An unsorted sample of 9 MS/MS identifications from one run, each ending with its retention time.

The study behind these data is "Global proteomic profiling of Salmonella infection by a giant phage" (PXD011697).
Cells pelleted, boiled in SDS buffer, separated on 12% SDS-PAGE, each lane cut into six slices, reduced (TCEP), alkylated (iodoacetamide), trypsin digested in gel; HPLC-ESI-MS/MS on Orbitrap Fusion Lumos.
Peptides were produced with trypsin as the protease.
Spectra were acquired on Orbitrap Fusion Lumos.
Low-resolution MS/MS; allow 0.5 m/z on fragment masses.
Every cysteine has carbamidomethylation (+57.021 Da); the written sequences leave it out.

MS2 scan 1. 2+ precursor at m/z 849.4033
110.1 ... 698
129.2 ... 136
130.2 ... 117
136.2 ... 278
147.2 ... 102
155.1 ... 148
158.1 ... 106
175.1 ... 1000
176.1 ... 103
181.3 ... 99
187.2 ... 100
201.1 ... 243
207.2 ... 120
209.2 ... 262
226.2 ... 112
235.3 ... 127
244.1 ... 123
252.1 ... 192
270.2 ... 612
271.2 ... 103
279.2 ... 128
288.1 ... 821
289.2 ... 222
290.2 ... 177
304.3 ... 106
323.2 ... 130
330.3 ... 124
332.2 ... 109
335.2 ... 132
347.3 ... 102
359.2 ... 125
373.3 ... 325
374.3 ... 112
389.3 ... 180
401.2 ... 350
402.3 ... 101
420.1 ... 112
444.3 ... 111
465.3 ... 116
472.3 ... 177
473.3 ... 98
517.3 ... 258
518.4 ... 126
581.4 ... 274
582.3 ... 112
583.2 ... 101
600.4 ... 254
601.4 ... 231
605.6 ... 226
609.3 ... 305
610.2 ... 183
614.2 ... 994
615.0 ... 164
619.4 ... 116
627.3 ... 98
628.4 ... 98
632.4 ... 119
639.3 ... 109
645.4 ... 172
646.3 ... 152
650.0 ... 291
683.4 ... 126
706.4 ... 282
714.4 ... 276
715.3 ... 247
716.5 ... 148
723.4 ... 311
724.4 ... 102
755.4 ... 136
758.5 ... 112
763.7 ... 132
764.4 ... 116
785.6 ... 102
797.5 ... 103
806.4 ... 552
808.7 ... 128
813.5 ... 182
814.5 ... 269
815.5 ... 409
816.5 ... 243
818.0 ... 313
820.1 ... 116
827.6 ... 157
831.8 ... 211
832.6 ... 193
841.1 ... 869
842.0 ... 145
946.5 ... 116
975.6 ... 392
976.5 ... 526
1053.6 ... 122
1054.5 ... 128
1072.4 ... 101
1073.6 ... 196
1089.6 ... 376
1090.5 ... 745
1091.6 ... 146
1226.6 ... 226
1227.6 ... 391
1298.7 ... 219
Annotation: 110.1: Imm-H | 155.1: b2-H2O | 158.1: y1-NH3 | 175.1: y1 | 288.1: b3 | 290.2: y2 | 389.3: y3 | 401.2: b4 | 402.3: b4 13C | 444.3: a5 | 472.3: b5 | 517.3: y4 | 581.4: a6 | 609.3: b6 | 614.2: y10^2 | 645.4: y5 | 706.4: b7-NH3 | 723.4: b7 | 724.4: b7 13C | 758.5: y6 | 815.5: y7 | 816.5: y7 13C | 975.6: y8 | 1053.6: b10 | 1089.6: y9 | 1226.6: y10
Ranked matches:
#1 ATDIAHNCGLQQVDR 99%
RT (min): 43.8

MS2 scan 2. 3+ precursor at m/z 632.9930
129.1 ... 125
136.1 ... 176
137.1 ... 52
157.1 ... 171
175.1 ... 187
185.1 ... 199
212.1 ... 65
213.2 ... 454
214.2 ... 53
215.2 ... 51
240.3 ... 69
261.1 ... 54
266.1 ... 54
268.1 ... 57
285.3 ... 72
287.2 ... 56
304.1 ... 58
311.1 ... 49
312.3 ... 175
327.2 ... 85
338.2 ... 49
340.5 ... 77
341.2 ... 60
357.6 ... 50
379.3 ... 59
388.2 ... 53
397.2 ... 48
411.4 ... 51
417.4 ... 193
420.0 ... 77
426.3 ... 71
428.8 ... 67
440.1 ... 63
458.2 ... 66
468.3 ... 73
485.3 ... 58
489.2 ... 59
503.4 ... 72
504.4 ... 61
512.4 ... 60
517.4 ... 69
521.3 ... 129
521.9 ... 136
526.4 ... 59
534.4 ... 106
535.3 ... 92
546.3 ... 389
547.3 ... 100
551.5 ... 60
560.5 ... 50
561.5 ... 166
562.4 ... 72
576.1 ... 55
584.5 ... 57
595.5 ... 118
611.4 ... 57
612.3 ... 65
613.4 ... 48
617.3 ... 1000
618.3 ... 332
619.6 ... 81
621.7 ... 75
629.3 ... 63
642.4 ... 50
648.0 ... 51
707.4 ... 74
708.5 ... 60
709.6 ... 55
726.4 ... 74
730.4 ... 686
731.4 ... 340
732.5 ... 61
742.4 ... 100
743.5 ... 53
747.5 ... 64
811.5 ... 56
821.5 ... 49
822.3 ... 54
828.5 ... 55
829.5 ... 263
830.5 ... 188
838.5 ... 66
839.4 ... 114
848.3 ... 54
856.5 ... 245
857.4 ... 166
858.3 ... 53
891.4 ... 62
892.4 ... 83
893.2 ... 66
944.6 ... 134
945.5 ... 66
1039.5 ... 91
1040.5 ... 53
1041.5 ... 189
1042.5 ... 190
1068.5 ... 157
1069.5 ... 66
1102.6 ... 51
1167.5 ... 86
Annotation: 157.1: y1-H2O | 175.1: y1 | 304.1: y2 | 417.4: y3 | 428.8: b8^2 | 458.2: b4 | 521.3: y9^2 | 546.3: y4 | 547.3: y4 13C | 611.4: b6-H2O | 612.3: b6-NH3 | 617.3: y5 | 618.3: y5 13C | 629.3: b6 | 730.4: y6 | 731.4: y6 13C | 742.4: b7 | 743.5: b7 13C | 829.5: y7 | 838.5: b8-H2O | 839.4: b8-NH3 | 856.5: b8 | 857.4: b8 13C | 944.6: y8 | 945.5: y8 13C | 1041.5: y9 | 1068.5: b10 | 1069.5: b10 13C | 1167.5: b11
Ranked matches:
#1 EKEANGLNPDVLAEIER 99%
RT (min): 73.4

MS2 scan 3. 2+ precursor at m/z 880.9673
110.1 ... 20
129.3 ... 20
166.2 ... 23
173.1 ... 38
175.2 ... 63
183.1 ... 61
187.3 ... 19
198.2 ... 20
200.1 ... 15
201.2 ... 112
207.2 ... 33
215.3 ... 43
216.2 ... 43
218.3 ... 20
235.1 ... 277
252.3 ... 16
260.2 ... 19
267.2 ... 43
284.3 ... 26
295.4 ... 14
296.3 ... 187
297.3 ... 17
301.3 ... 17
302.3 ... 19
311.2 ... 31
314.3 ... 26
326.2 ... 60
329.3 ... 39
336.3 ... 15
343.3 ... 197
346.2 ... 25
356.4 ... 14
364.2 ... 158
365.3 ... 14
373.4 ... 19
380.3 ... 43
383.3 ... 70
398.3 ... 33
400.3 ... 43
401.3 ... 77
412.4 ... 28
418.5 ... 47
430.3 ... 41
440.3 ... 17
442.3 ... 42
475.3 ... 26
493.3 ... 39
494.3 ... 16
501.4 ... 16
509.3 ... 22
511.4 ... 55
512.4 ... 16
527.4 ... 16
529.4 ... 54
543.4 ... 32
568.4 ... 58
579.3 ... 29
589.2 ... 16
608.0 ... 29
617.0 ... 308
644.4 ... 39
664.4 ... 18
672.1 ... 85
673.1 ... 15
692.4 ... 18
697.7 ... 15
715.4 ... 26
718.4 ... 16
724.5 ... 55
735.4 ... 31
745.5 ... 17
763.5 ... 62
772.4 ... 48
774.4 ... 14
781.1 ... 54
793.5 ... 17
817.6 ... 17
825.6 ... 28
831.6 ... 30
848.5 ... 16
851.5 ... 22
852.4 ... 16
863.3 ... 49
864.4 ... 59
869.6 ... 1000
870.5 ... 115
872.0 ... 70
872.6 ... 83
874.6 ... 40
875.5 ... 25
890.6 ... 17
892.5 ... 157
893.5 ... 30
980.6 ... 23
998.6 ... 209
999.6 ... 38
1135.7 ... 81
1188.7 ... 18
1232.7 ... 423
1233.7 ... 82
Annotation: 110.1: Imm-H | 173.1: a2 | 175.2: y1 | 183.1: b2-H2O | 201.2: b2 | 296.3: b3-H2O | 314.3: b3 | 326.2: y3-NH3 | 343.3: y3 | 383.3: b4-H2O | 401.3: b4 | 442.3: y4 | 511.4: b5-H2O | 529.4: b5 | 543.4: y5 | 568.4: y11^2 | 617.0: y12^2 | 644.4: y6 | 672.1: y13-H2O^2 | 724.5: y14^2 | 735.4: a7 | 763.5: b7 | 772.4: y8 | 781.1: y15^2 | 831.6: y16^2 | 851.5: y9-H2O | 869.6: y9 | 870.5: y9 13C | 874.6: b8-H2O | 892.5: b8 | 893.5: b8 13C | 980.6: y10-H2O | 998.6: y10 | 999.6: y10 13C | 1135.7: y11 | 1232.7: y12 | 1233.7: y12 13C
Ranked matches:
#1 VTLSQPHEPGATTVPAR 99%
RT (min): 42.8

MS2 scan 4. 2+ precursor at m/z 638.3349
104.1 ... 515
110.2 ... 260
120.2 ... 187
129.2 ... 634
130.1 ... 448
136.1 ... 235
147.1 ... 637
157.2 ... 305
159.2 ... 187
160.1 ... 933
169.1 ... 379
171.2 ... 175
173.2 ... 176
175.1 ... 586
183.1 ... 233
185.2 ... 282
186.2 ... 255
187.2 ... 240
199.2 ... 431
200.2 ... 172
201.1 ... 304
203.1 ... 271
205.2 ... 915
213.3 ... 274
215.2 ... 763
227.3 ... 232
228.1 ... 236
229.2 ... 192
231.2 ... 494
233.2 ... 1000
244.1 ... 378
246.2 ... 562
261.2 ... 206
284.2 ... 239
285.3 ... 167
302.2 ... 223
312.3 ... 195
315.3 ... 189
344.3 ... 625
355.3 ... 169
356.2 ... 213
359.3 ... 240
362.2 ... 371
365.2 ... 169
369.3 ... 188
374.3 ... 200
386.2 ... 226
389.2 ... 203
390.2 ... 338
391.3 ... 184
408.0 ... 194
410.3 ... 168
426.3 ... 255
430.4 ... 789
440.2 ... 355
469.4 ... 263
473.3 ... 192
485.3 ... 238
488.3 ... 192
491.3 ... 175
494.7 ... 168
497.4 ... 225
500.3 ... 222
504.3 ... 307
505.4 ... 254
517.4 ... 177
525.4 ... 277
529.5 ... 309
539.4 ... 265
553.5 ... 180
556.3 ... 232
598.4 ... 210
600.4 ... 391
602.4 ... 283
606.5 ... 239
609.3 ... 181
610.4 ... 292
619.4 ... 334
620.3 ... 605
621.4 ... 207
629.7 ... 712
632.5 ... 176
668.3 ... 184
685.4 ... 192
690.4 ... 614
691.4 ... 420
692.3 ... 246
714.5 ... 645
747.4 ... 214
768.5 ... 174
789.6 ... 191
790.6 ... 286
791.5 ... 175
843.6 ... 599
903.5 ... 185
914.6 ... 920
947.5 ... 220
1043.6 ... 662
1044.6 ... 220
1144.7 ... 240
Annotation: 129.2: y1-H2O | 147.1: y1 | 205.2: a2 | 215.2: b2-H2O | 233.2: b2 | 246.2: y2 | 359.3: y3 | 362.2: b3 | 430.4: y4 | 529.5: y5 | 600.4: y6 | 629.7: parent-H2O^2 | 714.5: y7 | 747.4: b7 | 843.6: y8 | 914.6: y9 | 1043.6: y10 | 1044.6: y10 13C | 1144.7: y11
Ranked matches:
#1 MTEAENAVAIVK 99%
RT (min): 49.8

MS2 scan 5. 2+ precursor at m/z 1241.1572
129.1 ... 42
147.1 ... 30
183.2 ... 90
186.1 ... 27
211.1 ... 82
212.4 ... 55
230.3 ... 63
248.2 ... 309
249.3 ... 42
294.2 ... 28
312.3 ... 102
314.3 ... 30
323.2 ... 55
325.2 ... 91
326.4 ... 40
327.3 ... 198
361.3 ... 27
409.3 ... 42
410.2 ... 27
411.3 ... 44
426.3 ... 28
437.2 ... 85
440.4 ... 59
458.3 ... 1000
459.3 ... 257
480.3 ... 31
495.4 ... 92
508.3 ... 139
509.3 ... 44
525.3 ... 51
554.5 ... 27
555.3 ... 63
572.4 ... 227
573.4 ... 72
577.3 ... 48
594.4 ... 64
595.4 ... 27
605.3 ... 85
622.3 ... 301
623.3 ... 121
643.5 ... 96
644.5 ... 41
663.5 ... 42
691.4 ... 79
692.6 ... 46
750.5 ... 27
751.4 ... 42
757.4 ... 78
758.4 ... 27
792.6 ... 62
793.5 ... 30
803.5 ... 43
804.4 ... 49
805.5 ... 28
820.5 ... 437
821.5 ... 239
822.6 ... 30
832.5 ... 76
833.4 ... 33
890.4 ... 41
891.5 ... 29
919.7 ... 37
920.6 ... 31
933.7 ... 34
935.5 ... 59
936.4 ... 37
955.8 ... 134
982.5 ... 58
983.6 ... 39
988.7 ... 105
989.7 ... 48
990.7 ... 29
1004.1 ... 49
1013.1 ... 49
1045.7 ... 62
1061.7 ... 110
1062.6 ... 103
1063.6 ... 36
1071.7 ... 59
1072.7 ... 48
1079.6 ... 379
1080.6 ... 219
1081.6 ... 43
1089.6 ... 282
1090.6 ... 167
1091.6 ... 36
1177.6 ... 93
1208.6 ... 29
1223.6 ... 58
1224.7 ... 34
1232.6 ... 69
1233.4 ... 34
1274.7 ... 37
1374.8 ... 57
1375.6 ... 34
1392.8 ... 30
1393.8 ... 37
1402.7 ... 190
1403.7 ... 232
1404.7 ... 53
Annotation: 129.1: y1-H2O | 147.1: y1 | 230.3: y2-H2O | 248.2: y2 | 327.3: b3 | 361.3: y3 | 440.4: y4-H2O | 458.3: y4 | 459.3: y4 13C | 495.4: b5 | 554.5: y5-H2O | 572.4: y5 | 573.4: y5 13C | 643.5: y6 | 644.5: y6 13C | 663.5: a7 | 691.4: b7 | 692.6: b7 13C | 757.4: y7 | 758.4: y7 13C | 792.6: a8 | 803.5: b8-NH3 | 820.5: b8 | 821.5: b8 13C | 955.8: b19^2 | 982.5: y9 | 983.6: y9 13C | 988.7: b10 | 989.7: b10 13C | 1061.7: a11 or y10-H2O | 1071.7: b11-H2O | 1079.6: y10 | 1080.6: y10 13C | 1089.6: b11 | 1090.6: b11 13C | 1208.6: y11 | 1392.8: y13 | 1402.7: b14
Ranked matches:
#1 AVRPAPVEPATPSEPPQNANPITK 99%
RT (min): 49.4

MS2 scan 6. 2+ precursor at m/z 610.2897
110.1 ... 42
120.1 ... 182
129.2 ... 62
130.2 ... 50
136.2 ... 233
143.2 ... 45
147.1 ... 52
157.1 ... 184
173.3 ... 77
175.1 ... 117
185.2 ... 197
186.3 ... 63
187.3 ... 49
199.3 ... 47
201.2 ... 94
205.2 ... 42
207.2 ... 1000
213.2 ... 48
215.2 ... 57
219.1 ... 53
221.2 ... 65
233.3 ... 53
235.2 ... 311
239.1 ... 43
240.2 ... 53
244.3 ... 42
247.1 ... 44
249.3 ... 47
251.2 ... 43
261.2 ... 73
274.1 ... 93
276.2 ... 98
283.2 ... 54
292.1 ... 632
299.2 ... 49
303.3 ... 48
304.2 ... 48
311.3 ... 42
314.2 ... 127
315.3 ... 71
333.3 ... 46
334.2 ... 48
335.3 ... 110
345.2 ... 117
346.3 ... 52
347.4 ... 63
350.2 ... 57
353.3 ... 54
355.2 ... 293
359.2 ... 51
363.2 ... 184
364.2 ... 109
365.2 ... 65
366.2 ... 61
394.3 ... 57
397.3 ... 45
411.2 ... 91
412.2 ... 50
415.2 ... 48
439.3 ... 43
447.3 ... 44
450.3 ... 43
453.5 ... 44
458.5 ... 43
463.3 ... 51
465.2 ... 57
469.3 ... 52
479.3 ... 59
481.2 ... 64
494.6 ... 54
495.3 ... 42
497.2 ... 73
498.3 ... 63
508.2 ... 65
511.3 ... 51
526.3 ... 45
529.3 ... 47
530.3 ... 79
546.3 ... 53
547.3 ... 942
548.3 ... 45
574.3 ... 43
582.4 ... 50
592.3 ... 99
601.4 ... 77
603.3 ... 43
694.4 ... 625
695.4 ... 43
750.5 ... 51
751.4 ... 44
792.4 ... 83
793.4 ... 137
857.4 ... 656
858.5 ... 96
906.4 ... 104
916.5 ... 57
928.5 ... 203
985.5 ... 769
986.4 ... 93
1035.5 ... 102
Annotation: 120.1: Imm-F | 136.2: Imm-Y | 157.1: y1-H2O | 175.1: y1 | 207.2: a2 | 235.2: b2 | 274.1: b3-H2O | 276.2: y2 | 292.1: b3 | 335.3: a4 | 345.2: b4-H2O or y3-H2O | 363.2: y3 or b4 | 450.3: y4 | 508.2: b5-H2O | 526.3: b5 | 529.3: y5-H2O | 530.3: y5-NH3 | 547.3: y5 | 548.3: y5 13C | 694.4: y6 | 695.4: y6 13C | 857.4: y7 | 858.5: y7 13C | 916.5: a9 | 928.5: y8 | 985.5: y9 | 986.4: y9 13C
Ranked matches:
#1 SFGAYFPSSTR 99%
RT (min): 60.7

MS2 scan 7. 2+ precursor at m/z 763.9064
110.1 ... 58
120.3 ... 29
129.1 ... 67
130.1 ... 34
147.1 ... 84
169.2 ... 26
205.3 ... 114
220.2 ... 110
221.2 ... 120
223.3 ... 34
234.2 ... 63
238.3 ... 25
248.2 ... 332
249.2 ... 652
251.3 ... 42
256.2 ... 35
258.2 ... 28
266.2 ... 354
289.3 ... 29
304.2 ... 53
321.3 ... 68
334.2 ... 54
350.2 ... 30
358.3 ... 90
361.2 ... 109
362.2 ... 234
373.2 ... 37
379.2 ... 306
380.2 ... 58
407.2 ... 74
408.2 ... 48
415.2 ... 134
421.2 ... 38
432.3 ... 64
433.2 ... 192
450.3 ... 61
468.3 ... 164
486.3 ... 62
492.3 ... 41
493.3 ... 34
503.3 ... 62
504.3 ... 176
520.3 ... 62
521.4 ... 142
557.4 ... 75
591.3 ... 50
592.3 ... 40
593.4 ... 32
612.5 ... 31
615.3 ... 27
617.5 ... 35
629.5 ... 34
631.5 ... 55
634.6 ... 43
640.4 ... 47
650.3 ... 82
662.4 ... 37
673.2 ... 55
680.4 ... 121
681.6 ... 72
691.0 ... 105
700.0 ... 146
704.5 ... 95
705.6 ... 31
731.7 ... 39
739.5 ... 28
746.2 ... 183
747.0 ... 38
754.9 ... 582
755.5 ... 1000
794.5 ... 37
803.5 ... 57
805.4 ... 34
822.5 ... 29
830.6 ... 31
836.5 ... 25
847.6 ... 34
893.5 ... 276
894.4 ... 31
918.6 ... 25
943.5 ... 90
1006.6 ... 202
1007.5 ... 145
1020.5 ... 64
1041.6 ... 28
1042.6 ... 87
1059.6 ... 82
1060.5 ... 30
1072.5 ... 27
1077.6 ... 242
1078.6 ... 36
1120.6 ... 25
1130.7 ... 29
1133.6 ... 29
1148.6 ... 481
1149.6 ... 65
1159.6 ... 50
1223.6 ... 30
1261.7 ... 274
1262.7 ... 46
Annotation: 110.1: Imm-H | 120.3: Imm-F | 129.1: y1-H2O | 147.1: y1 | 234.2: y2 | 248.2: b2-H2O | 249.2: b2-NH3 | 266.2: b2 | 304.2: y3-NH3 | 321.3: y3 | 361.2: b3-H2O | 362.2: b3-NH3 | 379.2: b3 | 380.2: b3 13C | 432.3: b4-H2O | 433.2: b4-NH3 | 468.3: y4 | 503.3: b5-H2O | 504.3: b5-NH3 | 521.4: b5 | 617.5: b6-NH3 | 662.4: y6-H2O | 680.4: y6 | 691.0: b13^2 or y13-H2O^2 | 700.0: y13^2 | 754.9: parent-H2O^2 | 830.6: b8-NH3 | 836.5: y7 | 847.6: b8 | 893.5: y8 | 894.4: y8 13C | 1006.6: y9 | 1007.5: y9 13C | 1041.6: b10-H2O | 1042.6: b10-NH3 | 1059.6: b10 | 1077.6: y10 | 1078.6: y10 13C | 1130.7: y11-H2O | 1148.6: y11 | 1149.6: y11 13C | 1261.7: y12 | 1262.7: y12 13C
Ranked matches:
#1 QHIAALGRPDFSSK 99%
RT (min): 50.2

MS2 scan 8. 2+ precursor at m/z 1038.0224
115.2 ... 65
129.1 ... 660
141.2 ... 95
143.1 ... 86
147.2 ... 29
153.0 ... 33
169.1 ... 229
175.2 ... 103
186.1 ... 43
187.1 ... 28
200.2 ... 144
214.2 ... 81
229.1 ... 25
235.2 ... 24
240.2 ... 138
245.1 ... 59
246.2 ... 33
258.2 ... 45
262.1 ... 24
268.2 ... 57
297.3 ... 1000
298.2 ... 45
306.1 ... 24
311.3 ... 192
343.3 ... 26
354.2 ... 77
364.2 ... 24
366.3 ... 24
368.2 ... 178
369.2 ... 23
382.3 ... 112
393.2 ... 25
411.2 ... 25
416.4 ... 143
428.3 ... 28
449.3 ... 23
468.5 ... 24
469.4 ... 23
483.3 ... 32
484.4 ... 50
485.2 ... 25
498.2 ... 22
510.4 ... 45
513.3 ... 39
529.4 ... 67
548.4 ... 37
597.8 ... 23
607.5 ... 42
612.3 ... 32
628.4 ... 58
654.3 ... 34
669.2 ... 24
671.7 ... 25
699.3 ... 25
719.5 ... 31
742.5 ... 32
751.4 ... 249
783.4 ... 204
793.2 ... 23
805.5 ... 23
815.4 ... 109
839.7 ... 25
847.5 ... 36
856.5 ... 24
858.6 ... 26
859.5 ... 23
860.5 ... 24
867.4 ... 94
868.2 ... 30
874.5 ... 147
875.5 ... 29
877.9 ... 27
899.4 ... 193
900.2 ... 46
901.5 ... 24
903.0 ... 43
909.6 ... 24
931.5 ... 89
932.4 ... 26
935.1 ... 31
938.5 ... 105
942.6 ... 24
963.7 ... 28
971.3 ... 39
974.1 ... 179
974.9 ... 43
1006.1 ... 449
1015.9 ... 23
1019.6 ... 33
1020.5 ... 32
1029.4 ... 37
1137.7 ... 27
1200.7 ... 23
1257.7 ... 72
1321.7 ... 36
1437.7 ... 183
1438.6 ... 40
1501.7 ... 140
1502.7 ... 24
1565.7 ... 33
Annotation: 115.2: a2 | 143.1: b2 | 175.2: y1 | 186.1: a3 | 214.2: b3 | 246.2: y2 | 311.3: b4 | 364.2: b5-H2O | 382.3: b5 | 416.4: y4 | 510.4: b6 | 529.4: y5 | 607.5: b7 | 628.4: y6 | 783.4: y14^2 or a9 | 847.5: y15^2 | 931.5: y17^2 | 938.5: y8 | 1137.7: b12 | 1321.7: y12
Ranked matches:
#1 AAAPAKPM[Oxidation]GPNDYM[Oxidation]VIGLAR 99%
RT (min): 54.5

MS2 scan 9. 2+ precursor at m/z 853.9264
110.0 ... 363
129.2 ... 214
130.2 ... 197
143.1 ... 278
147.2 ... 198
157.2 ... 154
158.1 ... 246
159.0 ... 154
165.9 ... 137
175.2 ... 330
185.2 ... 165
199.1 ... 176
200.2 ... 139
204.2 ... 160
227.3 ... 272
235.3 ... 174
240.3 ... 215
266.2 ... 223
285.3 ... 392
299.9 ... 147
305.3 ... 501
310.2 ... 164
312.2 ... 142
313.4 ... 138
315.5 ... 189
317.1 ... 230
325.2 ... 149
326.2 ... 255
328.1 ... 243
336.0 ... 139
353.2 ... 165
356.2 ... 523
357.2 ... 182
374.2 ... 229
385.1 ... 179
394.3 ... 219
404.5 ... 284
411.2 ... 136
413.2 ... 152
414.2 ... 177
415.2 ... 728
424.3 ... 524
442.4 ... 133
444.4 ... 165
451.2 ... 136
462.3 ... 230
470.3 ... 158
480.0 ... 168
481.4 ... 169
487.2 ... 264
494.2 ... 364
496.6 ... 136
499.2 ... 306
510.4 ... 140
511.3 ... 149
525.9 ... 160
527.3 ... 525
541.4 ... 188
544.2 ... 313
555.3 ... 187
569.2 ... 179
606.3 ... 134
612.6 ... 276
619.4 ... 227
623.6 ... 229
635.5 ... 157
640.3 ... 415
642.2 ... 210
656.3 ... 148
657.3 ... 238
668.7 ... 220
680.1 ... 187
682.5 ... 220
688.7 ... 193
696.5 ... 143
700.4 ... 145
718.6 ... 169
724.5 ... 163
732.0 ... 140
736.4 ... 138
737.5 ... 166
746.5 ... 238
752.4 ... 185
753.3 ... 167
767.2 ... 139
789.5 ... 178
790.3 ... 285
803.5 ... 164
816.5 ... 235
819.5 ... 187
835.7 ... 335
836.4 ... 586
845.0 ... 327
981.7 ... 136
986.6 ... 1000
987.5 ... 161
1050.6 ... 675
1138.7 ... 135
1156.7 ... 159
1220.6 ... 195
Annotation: 110.0: Imm-H | 129.2: y1-H2O | 143.1: a2 | 147.2: y1 | 204.2: y2 | 285.3: b3 | 305.3: y3 | 356.2: b4 | 357.2: b4 13C | 404.5: y4 | 470.3: b5-NH3 | 487.2: b5 | 527.3: b6-NH3 | 541.4: y5 | 544.2: b6 | 640.3: b7-NH3 | 657.3: b7 | 736.4: b8-H2O | 737.5: b8-NH3 | 816.5: y7 | 845.0: parent-H2O^2 | 1050.6: y9 | 1220.6: y11
Ranked matches:
#1 GLNAMGIPHQM[Oxidation]HVTGK 99%
RT (min): 43.9